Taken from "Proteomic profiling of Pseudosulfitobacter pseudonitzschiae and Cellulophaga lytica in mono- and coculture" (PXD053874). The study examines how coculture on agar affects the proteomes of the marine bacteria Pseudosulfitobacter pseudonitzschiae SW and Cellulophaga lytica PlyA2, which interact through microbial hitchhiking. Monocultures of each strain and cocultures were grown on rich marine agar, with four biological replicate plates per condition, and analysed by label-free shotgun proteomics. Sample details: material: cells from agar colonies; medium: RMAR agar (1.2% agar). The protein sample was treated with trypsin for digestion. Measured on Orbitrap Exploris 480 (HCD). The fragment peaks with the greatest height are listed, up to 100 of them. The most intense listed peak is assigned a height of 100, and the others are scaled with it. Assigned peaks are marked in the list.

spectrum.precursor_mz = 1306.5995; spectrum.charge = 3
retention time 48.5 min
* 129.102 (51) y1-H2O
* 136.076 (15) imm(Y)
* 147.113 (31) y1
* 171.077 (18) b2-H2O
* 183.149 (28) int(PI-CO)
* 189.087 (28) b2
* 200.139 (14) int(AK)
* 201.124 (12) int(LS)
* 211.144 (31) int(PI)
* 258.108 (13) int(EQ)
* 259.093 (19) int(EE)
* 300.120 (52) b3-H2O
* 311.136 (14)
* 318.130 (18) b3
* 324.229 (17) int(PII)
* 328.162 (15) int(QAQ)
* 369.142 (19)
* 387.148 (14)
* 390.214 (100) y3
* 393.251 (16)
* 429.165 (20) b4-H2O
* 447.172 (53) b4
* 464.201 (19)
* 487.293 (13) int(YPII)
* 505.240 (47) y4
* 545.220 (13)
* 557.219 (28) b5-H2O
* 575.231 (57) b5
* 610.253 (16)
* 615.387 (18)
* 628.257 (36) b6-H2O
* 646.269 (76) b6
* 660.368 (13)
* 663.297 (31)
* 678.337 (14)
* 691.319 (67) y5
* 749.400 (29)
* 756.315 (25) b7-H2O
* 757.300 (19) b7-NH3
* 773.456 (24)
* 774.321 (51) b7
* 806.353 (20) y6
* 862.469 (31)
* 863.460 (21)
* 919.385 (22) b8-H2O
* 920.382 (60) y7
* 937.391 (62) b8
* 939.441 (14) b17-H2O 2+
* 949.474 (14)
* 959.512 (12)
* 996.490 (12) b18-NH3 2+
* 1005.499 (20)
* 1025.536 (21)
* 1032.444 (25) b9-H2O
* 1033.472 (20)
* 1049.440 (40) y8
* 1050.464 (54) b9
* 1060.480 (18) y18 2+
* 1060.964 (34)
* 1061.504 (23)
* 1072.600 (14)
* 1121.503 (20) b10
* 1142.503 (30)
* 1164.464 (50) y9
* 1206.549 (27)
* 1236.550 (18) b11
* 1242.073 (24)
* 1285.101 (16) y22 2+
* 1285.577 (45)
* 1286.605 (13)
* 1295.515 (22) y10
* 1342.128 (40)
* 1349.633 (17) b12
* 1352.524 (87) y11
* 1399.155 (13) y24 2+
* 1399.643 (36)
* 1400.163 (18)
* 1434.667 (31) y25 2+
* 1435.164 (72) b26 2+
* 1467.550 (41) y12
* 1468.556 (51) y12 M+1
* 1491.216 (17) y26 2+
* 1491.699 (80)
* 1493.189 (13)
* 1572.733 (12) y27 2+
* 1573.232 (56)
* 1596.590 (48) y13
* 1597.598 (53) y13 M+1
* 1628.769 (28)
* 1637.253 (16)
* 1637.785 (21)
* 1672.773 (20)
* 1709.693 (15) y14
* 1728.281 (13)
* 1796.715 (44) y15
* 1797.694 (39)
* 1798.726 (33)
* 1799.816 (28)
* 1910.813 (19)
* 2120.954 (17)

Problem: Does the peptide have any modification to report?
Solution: No modifications to list.

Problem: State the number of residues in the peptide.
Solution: 34 amino acid residues.

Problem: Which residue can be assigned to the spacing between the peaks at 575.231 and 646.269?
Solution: A gap of 71.038 fits alanine (A), residue mass 71.037.

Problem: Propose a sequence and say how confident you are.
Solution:
  TSEEQAQYLADLSAKYPIISIEDGMDENDWDGWK [99%]